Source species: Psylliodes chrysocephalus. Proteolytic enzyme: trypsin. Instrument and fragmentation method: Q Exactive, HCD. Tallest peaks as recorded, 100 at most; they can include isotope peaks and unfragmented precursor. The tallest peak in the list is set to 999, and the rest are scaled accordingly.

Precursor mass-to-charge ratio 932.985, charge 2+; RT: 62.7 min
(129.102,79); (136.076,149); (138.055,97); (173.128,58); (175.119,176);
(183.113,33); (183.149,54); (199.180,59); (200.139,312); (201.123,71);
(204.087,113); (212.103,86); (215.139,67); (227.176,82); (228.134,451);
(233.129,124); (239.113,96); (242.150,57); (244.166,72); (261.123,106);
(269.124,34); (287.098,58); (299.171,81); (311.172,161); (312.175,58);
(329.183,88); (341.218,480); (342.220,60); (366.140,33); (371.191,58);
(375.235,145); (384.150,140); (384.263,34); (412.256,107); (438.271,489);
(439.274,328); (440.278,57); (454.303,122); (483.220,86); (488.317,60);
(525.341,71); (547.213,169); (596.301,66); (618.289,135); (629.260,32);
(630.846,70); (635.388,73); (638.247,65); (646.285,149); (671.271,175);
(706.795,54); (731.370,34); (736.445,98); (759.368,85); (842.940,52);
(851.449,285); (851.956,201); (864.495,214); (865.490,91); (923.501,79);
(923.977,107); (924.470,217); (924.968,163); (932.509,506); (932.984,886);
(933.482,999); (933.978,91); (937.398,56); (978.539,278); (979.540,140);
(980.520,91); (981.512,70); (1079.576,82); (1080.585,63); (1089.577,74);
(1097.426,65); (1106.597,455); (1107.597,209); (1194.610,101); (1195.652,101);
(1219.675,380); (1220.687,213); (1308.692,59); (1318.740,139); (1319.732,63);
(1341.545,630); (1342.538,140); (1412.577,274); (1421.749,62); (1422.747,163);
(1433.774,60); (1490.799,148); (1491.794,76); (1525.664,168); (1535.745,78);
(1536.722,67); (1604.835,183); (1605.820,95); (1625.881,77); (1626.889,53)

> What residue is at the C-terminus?
R, arginine.

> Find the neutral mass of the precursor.
1863.955 Da, from (m/z − 1.00728) × 2.

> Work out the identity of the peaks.
933.482 → prec++ iso1
932.984 → prec++
1106.597 → y10
1219.675 → y11
851.449 → y16++
978.539 → y9
924.470 → prec-NH3++
864.495 → y8
1220.687 → y11 iso1
1107.597 → y10 iso1
851.956 → y16++ iso1
1604.835 → y15
175.119 → y1
547.213 → b5
924.968 → prec-NH3++ iso1
136.076 → imm Y
646.285 → b6
1490.799 → y14
375.235 → y3
384.150 → PNGD internal
979.540 → y9 iso1
1318.740 → y12
618.289 → a6
233.129 → a2
923.977 → prec-H2O++
261.123 → b2
933.978 → prec++ iso2
865.490 → y8 iso1
483.220 → PNGDV internal
759.368 → b7
1491.794 → y14 iso1
1089.577 → y10-NH3
635.388 → y5
596.301 → PNGDVI internal
1319.732 → y12 iso1
1433.774 → y13
488.317 → y4
287.098 → NGD internal
842.940 → y16-NH3++
269.124 → PNG internal
731.370 → a7
629.260 → b6-NH3

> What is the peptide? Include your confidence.
* YPNGDVIQNGATFLSIR: 99%
Looks chimeric with: AGLSINLDVNIQGEPPPK [z=2] - b3 242.150, y2 244.166, b4 329.183, y3 341.218, y4 438.271